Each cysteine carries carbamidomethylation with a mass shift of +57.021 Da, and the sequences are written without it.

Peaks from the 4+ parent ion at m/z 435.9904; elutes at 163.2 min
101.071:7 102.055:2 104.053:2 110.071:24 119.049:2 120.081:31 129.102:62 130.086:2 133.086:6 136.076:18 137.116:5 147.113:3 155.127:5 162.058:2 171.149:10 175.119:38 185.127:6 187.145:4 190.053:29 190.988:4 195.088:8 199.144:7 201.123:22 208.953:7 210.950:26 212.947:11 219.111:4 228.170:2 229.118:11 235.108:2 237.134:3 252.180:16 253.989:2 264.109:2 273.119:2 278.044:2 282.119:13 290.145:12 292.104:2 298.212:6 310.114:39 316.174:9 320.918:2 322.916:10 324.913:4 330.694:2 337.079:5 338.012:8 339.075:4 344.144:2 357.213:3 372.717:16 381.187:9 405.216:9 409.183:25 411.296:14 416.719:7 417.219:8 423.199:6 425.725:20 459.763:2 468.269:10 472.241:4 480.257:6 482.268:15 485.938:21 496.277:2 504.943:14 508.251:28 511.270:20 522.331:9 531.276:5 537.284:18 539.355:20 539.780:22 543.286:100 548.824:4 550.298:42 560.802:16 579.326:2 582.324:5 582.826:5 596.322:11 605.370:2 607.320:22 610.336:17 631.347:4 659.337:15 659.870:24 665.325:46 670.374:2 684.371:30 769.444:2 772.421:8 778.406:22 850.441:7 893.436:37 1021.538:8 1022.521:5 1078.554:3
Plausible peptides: {"LN[Deamidated]GHVVVKDLDIFDR": "near certain, 99%"}
Modified residues: deamidation on N2; Intensity explained: 52%; Protein match: Malectin (MLEC, Q14165); Location: 144-158; Order taken from the database: none
Matched peaks: {"y14^3+": 543.286, "y5": 665.325, "y4": 550.298, "N[Deamidated]GH internal": 310.114, "y1": 175.119, "y7": 893.436, "imm. F": 120.081, "N[Deamidated]GHV internal": 409.183, "imm. H": 110.071, "y11^2+": 659.870, "a2": 201.123, "y6": 778.406, "y12^3+": 485.938, "y8^2+": 511.270, "y10^2+": 610.336, "y9^2+": 560.802, "b9^2+": 482.268, "y13^3+": 504.943, "y2": 290.145, "b2": 229.118, "b11^2+": 596.322, "VV-CO internal": 171.149, "y8": 1021.538, "GH internal": 195.088, "VV internal": 199.144, "VVV internal": 298.212, "b4": 423.199, "KDLD internal": 472.241, "y3^2+": 219.111, "HV internal": 237.134, "KDL internal": 357.213, "VK internal": 228.170, "DLD internal": 344.144, "y2-NH3": 273.119}

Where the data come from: Derived from Homo sapiens. Sample conditions: material: prostate tissue (FFPE radical prostatectomy); extract: whole cell protein extract, SAX fractionated; method: Super-SILAC spike-in reference, Q Exactive. The proteins had been digested by trypsin. The method of fragmentation was HCD.